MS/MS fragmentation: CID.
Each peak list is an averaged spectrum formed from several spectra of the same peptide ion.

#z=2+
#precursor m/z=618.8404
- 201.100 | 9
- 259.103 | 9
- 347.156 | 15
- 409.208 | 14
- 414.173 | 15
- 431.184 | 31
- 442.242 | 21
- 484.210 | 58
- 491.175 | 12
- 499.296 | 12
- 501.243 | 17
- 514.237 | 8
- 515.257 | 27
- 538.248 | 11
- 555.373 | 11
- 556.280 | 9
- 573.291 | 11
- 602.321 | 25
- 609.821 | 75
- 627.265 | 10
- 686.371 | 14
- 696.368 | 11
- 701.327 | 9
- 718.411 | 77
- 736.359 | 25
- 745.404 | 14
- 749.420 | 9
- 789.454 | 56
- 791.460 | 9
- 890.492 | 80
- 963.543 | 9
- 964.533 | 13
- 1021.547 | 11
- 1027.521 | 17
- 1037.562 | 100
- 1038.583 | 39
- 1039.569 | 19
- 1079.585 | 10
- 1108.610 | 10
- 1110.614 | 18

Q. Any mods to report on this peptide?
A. No, none to report.

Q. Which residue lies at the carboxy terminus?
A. R, arginine.

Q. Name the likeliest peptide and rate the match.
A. QAFTAVPIYAR - 99%

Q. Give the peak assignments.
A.
mz,ion
409.208,y3
718.411,y6
789.454,y7
890.492,y8
1037.562,y9
1108.610,y10
347.156,b3
602.321,y5-NH3
431.184,b4-NH3
501.243,b5-H2O
609.821,precursor-H2O^2+

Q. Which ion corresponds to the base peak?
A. m/z 1037.562 is assigned as y9, that is, the last 9 residues (FTAVPIYAR), charge 1+.

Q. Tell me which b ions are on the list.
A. b3.